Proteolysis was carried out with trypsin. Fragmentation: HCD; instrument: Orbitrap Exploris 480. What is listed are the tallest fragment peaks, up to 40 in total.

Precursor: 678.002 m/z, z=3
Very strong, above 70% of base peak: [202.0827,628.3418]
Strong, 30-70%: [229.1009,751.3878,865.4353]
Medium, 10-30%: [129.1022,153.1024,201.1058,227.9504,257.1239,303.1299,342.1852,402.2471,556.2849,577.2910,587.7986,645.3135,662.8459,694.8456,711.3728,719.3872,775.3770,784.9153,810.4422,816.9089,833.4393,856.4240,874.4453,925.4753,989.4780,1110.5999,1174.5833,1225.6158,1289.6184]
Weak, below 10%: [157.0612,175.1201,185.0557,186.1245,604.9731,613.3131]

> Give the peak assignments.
{"175.1201": "y1 +R", "402.2471": "y3 +IN", "628.3418": "y5 +PE", "775.3770": "y6 +M(+15.99)", "874.4453": "y7 +V", "989.4780": "y8 +D", "1174.5833": "y10 +GK", "587.7986": "y10²⁺", "1289.6184": "y11 +D", "645.3135": "y11²⁺", "694.8456": "y12²⁺ +V", "751.3878": "y13²⁺ +L", "816.9089": "y14²⁺ +M", "865.4353": "y15²⁺ +P", "577.2910": "y15³⁺", "202.0827": "b2 +SN", "303.1299": "b3 +T", "810.4422": "y7-CH4SO", "925.4753": "y8-CH4SO", "1225.6158": "y11-CH4SO", "613.3131": "y11-CH4SO²⁺", "662.8459": "y12-CH4SO²⁺", "719.3872": "y13-CH4SO²⁺", "784.9153": "y14-CH4SO²⁺", "833.4393": "y15-CH4SO²⁺", "185.0557": "b2-NH3", "186.1245": "internal GK", "201.1058": "internal PM-CO", "229.1009": "internal PM", "342.1852": "internal PML", "556.2849": "internal PMLVD"}

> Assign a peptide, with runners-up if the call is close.
SNTPMLVDGKDVM(+15.99)PEINR, 99%